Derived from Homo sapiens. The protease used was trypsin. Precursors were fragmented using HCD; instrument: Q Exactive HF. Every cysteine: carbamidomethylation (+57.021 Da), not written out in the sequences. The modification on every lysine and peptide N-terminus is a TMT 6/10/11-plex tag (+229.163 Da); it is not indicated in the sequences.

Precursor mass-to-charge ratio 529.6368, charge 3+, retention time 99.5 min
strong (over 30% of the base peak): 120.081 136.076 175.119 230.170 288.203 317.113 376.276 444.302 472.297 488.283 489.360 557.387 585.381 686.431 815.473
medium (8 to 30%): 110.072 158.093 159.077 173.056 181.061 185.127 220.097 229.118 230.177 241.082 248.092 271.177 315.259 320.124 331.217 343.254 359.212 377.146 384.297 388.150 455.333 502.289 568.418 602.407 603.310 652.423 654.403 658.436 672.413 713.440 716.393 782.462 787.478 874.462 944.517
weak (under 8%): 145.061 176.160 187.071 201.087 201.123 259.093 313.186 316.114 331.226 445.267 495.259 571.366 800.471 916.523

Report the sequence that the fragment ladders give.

Precursor at m/z 529.6368 and 3+, hence neutral mass 1585.889 Da.

y series from the C-terminal end, starting value H2O + H+ (19.018):
y1 175.119: +156.101 = R
y2 288.203: +113.084 = L/I
y4 488.283: +200.080 = a gap (could be A + E, in either order)
y5 603.310: +115.027 = D
y6 716.393: +113.083 = L/I
y8 874.462: +158.069 = a gap (could be A + S, or G + T, in either order)
Intact peptide (MH+) less the final y ion: 712.43 = a stretch of undetermined residues

For the b series, read from the N-terminus and start from a proton (1.007):
b1 343.254: +342.247 = L/I with the terminal +229.16
b2 472.297: +129.043 = E
b3 585.381: +113.084 = L/I
b4 713.440: +128.059 = Q
b5 800.471: +87.031 = S

Between the cleavages of b 800.471 and y 716.393, by the precursor mass: 71.04 = A

The steps fix LELQSALD(200.080 Da)LR, where a mass stands for residues that they leave open. Read L as L or I.

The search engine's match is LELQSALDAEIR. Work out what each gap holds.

Gap 200.080 -> AE (200.080)
The peptide's calculated mass is 1585.888 Da.

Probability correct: 0.99
Annotation:
175.119,y1
288.203,y2
488.283,y4
603.310,y5
716.393,y6
874.462,y8
343.254,b1
472.297,b2
585.381,b3
713.440,b4
800.471,b5
158.093,y1-NH3
271.177,y2-NH3
782.462,b5-H2O
315.259,a1
444.302,a2
557.387,a3
316.114,DAE internal
230.170,whole tag